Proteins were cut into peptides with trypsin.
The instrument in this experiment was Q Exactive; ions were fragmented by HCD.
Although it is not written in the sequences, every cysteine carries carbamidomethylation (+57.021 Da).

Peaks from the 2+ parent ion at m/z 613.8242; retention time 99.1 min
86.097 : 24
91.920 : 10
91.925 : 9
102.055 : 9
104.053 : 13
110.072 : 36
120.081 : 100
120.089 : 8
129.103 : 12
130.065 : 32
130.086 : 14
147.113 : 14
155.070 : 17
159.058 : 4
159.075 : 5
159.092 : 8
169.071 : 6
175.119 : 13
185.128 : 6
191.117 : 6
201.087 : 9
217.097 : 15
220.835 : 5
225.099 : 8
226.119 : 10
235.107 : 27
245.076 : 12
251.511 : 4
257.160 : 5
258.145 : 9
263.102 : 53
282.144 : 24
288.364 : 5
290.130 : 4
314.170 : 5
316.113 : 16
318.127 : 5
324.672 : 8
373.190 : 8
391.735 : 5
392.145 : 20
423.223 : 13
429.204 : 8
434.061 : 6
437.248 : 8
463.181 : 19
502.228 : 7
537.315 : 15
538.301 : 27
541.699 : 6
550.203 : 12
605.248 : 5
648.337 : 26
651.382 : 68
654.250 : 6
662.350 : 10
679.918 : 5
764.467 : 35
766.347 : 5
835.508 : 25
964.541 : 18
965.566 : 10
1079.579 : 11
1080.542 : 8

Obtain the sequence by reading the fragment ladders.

For the precursor at m/z 613.8242 in charge state 2+, the neutral mass is 1225.634 Da.

The y series goes from the C-terminus, and its starting value is water plus a proton (19.018):
y1 175.119: +156.101 = R
y3 437.248: +262.129 = a gap (could be V + Y, in either order)
y4 538.301: +101.053 = T
y5 651.382: +113.081 = L/I
y6 764.467: +113.085 = L/I
y7 835.508: +71.041 = A
y8 964.541: +129.033 = E
y9 1079.579: +115.038 = D
Final y -> MH+: 147.06 = F

b-ion series, N-terminus onward, starting at 1.007 (a proton):
b2 263.102: +262.095 = a gap (could be D + F, or M + M, in either order)
b3 392.145: +129.043 = E
b4 463.181: +71.036 = A

From these steps alone: FDEALLT[262.129 Da]R. I and L are not distinguished.

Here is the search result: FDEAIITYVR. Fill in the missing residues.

YV accounts for the 262.129 gap (calc. 262.132).
The whole peptide comes to 1225.634 Da, against 1225.634 measured.

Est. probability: 0.99
Ion assignments:
86.097 → immonium L/I
102.055 → immonium E
120.081 → immonium F
175.119 → y1
185.128 → internal AI
201.087 → internal EA
235.107 → a2
245.076 → internal DE
257.160 → y2-NH3
263.102 → b2
314.170 → internal EAI
316.113 → internal DEA
392.145 → b3
437.248 → y3
463.181 → b4
538.301 → y4
651.382 → y5
764.467 → y6
835.508 → y7
964.541 → y8
1079.579 → y9